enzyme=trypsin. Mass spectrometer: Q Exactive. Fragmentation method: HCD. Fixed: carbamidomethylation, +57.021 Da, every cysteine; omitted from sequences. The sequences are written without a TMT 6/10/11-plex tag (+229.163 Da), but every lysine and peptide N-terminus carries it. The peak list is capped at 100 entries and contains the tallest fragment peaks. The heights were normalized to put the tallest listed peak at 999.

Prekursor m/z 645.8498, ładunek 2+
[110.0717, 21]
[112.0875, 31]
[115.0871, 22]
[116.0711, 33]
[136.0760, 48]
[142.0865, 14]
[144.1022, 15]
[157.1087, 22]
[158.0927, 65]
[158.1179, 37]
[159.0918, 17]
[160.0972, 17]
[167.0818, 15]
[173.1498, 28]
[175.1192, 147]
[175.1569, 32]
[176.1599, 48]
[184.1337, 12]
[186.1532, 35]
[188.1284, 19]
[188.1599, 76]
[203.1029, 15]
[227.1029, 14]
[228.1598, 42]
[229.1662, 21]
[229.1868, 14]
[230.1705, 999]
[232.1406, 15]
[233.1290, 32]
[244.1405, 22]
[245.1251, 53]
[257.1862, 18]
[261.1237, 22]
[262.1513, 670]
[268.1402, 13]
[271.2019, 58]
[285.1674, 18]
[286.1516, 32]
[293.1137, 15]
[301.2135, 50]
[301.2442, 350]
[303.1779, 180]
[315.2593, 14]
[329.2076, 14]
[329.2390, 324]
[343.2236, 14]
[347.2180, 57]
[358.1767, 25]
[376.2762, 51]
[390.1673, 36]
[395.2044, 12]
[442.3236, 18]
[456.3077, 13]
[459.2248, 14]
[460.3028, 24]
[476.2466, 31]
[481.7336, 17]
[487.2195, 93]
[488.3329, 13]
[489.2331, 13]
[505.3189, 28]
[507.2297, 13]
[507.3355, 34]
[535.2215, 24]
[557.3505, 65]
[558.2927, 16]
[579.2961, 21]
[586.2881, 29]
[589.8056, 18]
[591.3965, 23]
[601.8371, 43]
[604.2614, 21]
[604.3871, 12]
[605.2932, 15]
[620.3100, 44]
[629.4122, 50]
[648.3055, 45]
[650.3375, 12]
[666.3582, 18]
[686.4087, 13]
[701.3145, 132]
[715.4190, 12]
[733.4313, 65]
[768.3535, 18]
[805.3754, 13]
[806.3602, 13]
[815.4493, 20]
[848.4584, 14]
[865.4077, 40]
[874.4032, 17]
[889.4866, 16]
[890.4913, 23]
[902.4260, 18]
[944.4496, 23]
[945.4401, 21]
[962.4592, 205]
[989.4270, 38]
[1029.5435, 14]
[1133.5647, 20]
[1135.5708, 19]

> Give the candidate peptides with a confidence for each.
- VPPYEVDSR, 0.99

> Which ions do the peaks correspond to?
{"imm(R-NH3)": 112.0875, "imm(Y)": 136.0760, "y1-H2O": 157.1087, "y1-NH3": 158.0927, "y1": 175.1192, "cleaved tag": 230.1705, "y2-H2O": 244.1405, "y2-NH3": 245.1251, "y2": 262.1513, "a1": 301.2442, "b1": 329.2390, "int. PPY": 358.1767, "int. PYE": 390.1673, "y4-NH3": 459.2248, "y4": 476.2466, "y8 2+": 481.7336, "int. PPYE": 487.2195, "int. PYEV": 489.2331, "int. PPYEV": 586.2881, "int. PYEVD": 604.2614, "y5": 605.2932, "b4": 686.4087, "int. PPYEVD": 701.3145, "y6": 768.3535, "b5": 815.4493, "y7": 865.4077, "y8-H2O": 944.4496, "y8-NH3": 945.4401, "y8": 962.4592, "b7": 1029.5435}

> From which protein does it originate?
Basal cell adhesion molecule (Bcam, Q9R069), residues 92 to 100.

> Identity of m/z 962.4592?
m/z 962.4592 is y8: the last 8 residues (PPYEVDSR), charge 1+.